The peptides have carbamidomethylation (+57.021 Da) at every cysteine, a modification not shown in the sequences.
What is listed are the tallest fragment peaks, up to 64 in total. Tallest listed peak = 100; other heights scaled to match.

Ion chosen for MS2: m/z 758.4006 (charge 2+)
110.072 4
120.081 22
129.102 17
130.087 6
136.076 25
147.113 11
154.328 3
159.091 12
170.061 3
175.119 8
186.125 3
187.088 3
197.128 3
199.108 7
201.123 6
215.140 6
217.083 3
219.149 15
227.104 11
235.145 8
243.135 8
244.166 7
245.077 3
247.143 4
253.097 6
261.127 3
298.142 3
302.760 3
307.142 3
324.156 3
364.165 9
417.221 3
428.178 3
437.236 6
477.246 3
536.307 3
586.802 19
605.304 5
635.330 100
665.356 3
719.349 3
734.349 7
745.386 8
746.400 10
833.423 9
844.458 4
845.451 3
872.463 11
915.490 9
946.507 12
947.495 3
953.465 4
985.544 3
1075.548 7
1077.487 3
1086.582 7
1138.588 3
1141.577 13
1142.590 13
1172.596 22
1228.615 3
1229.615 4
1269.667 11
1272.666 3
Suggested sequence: VFPPELVEQLGCK (0.99)
Mods: only the fixed ones
Chemical formula: C69H110N16O20S
Share of listed intensity explained: 61%
Cleavages seen: 11 of 12
Neutral mass: 1514.787 Da
Explained peaks: 120.081 = imm. F, 129.102 = y1-H2O, 130.087 = y1-NH3, 147.113 = y1, 199.108 = int(PE-CO), 215.140 = int(EL-CO), 219.149 = a2, 227.104 = int(PE), 243.135 = int(EL), 247.143 = b2, 307.142 = y2, 324.156 = int(PPE), 364.165 = y3, 417.221 = y7++, 437.236 = int(PPEL), 477.246 = y4, 536.307 = int(PPELV), 586.802 = y10++, 605.304 = y5, 635.330 = y11++, 665.356 = b6-H2O, 734.349 = y6, 833.423 = y7, 946.507 = y8, 1075.548 = y9, 1172.596 = y10, 1269.667 = y11

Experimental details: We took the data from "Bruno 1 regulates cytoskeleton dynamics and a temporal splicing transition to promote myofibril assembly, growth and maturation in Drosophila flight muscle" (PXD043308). Sample: Drosophila melanogaster. Sample conditions: material: flight muscle. The digestion used trypsin. Precursors were fragmented using HCD; instrument: Q Exactive HF.